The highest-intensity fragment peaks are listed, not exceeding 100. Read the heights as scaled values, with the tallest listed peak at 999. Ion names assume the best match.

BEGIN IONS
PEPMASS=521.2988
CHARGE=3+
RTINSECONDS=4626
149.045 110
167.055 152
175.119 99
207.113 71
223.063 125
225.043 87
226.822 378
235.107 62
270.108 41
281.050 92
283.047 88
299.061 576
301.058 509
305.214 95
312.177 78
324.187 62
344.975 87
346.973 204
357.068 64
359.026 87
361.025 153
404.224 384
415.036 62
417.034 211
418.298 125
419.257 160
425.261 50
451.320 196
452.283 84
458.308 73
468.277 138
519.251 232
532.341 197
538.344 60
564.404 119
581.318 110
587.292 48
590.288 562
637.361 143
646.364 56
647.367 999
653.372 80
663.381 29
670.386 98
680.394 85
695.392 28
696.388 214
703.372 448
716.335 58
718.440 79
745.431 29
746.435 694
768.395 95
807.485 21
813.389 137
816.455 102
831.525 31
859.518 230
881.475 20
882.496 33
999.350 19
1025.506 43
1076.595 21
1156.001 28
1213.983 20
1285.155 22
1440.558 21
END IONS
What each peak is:
175.12 → y1 +R
404.22 → y4 +TAG
519.25 → y5 +D
590.29 → y6 +A
703.37 → y7 +I
816.46 → y8 +L
419.26 → b1 +(+304.21)-N
532.34 → b2 +I
647.37 → b3 +D
746.44 → b4 +V
859.52 → b5 +L
718.44 → a4
831.53 → a5
305.21 → whole tag
Candidate sequences:
#1 (+304.21)-NIDVLIADTAGR | 99%
Modifications: a TMTpro tag on the N-terminus; Molecular formula: C61[13C]7H117N17[15N]2O22; Calculated monoisotopic mass: 1560.8796 Da; Explained intensity: 43%; Bonds covered: 9 of 11; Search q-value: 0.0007; Precursor neutral mass: 1560.875 Da; Stretches of unproven order: T9-G11
Probable second peptide in the scan: (+304.21)-YIDVDDLLHR (3+), giving y2 312.18, y3 425.26, y4 538.34, y5 653.37, b3 696.39, y6 768.40, b6 1025.51

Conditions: The peptides result from digestion with trypsin. Instrument for these spectra: Orbitrap Fusion Lumos.